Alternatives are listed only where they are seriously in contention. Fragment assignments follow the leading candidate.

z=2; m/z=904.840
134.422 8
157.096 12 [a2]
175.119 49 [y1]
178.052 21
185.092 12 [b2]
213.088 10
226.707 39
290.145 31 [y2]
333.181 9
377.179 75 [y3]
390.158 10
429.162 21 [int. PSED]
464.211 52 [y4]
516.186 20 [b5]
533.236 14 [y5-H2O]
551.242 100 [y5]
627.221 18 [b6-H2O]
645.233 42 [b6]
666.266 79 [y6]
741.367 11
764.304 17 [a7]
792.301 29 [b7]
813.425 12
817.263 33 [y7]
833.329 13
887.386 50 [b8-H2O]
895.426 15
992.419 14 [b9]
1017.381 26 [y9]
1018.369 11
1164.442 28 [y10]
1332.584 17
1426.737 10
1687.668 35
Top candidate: SPSEDEFLSC(+47.98)DSSSDR [90%]
Mods: trioxidation on C10; Monoisotopic mass: 1807.6690 Da; Explained intensity: 77%; Bond coverage: 11 of 15; Precursor neutral mass: 1807.665 Da; Stretches of unproven order: S1-P2, S3-D5, L8-S9

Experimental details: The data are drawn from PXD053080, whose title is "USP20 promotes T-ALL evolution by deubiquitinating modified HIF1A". Sample source (organism): Homo sapiens. Conditions of this sample: material: cell lysate immunoprecipitate; genotype: USP20-Flag overexpression; treatment: anti-Flag (USP20-Flag) pull-down. Peptides were produced with trypsin as the protease. Data were collected on Orbitrap Exploris 480. Note that fragments of known charge are reported as if singly charged.